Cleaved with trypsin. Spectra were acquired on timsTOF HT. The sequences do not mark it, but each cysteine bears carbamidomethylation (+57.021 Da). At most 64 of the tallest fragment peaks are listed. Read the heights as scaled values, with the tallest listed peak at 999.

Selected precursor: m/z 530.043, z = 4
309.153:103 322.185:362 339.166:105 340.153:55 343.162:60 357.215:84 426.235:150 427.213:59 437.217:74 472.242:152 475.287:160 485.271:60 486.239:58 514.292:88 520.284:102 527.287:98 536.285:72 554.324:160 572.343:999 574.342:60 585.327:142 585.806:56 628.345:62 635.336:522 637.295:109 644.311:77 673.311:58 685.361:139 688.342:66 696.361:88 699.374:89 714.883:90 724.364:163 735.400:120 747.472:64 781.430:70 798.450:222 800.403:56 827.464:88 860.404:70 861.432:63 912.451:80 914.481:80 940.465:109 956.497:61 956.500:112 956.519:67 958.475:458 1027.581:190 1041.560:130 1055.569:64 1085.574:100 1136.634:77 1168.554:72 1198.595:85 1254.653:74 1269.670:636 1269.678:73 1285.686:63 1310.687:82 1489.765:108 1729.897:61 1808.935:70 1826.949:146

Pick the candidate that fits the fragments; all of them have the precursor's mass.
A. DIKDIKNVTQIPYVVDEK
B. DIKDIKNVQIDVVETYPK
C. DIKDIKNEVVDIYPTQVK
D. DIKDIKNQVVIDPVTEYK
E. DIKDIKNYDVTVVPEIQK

C
In terms of matched b and y ions, the counts are 6 for A, 4 for B, 11 for C, 4 for D and 5 for E.

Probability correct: 99%
Matched peaks: 475.287 [y4] | 572.343 [y5] | 735.400 [y6] | 357.215 [b3] | 472.242 [b4] | 585.327 [b5] | 827.464 [b7] | 956.500 [b8] | 1055.569 [b9] | 1269.670 [b11] | 635.336 [b11^2] | 554.324 [y5-H2O] | 1136.634 [b10-H2O] | 1027.581 [a9] | 343.162 [internal-NEV] | 426.235 [internal-PTQV] | 485.271 [internal-IKNE]